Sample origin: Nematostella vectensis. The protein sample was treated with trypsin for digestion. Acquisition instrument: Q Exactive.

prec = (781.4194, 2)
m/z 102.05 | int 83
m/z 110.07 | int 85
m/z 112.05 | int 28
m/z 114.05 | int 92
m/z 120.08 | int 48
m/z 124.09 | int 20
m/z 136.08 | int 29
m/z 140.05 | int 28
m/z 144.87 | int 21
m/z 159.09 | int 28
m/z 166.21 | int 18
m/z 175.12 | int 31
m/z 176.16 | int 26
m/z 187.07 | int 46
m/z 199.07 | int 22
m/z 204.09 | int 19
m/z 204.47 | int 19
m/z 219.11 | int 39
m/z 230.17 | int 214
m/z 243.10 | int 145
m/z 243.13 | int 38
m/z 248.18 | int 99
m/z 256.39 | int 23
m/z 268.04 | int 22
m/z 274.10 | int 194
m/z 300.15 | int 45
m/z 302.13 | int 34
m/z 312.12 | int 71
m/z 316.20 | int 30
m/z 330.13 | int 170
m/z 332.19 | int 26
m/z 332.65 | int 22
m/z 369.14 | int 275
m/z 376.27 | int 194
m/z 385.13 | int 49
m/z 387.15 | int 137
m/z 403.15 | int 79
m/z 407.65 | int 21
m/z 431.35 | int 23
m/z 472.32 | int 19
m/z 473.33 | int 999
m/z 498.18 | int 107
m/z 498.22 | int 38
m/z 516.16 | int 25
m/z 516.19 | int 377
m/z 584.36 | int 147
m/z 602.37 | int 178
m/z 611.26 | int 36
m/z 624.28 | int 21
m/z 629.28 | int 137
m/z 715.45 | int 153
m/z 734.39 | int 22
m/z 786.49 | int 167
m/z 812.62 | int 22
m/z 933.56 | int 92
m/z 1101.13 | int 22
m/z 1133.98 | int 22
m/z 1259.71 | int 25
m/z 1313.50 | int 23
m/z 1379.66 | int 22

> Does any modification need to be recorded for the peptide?
Yes, as follows: acetylation on the N-terminus and a TMT 6/10/11-plex tag on K12.

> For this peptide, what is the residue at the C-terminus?
K, that is, lysine.

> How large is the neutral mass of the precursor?
1560.824 Da, calculated as (m/z − 1.00728) × 2.

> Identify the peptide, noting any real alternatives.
{"[Acetyl]-AESGELFAIEPK[TMT6plex]": 0.99}

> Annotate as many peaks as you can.
102.05: Imm-E, 114.05: b(1), 120.08: Imm-F, 187.07: internal GE, 219.11: internal FA, 230.17: intact tag, 243.10: b(2), 243.13: internal EL, 274.10: internal ESG, 300.15: internal GEL, 302.13: a(3), 312.12: b(3)-H2O, 330.13: b(3), 332.19: internal LFA, 369.14: b(4)-H2O, 376.27: y(1), 387.15: b(4), 403.15: internal ESGE, 473.33: y(2), 498.18: b(5)-H2O, 516.19: b(5), 584.36: y(3)-H2O, 602.37: y(3), 611.26: b(6)-H2O, 629.28: b(6), 715.45: y(4), 786.49: y(5), 933.56: y(6)

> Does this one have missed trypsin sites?
None.